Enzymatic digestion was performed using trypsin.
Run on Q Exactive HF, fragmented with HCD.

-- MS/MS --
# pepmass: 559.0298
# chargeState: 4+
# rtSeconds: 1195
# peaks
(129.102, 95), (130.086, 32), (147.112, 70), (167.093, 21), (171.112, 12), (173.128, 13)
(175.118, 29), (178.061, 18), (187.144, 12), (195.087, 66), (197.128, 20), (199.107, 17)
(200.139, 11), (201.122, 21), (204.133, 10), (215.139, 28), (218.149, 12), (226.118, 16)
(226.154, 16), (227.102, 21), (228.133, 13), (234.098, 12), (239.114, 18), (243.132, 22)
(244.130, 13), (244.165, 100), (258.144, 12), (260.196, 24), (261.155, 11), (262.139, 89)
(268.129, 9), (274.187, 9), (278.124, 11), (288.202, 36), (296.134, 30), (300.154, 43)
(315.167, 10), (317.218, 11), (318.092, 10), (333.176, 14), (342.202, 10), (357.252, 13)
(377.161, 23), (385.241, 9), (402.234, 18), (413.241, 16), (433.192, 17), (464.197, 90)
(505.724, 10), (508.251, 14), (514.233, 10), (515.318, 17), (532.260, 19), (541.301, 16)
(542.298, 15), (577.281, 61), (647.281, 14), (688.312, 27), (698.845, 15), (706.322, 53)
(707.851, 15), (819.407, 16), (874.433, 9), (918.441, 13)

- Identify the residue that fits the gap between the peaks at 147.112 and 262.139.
  The match is aspartate (D): gap 115.027, residue mass 115.027.

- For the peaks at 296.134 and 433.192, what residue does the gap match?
  Gap of 137.058 observed, consistent with residue mass 137.059 for histidine (H).

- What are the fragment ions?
  129.102 y1-H2O; 130.086 y1-NH3; 147.112 y1; 167.093 a2; 173.128 int(IS-CO); 187.144 int(TL-CO); 195.087 b2; 197.128 int(TL-H2O); 199.107 int(PE-CO); 201.122 int(IS); 215.139 int(TL); 226.154 int(KP); 227.102 int(PE); 239.114 int(HT); 243.132 int(LE); 244.130 y2-H2O; 262.139 y2; 278.124 b3-H2O; 296.134 b3; 318.092 int(SDD); 377.161 y3; 433.192 b4; 464.197 y4; 532.260 b5; 577.281 y5; 647.281 b6; 688.312 y6-H2O; 698.845 b13-H2O(2+); 706.322 y6; 707.851 b13(2+); 819.407 y7

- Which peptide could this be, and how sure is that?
  GHTHVDKKPEPSTLEISDDK - confident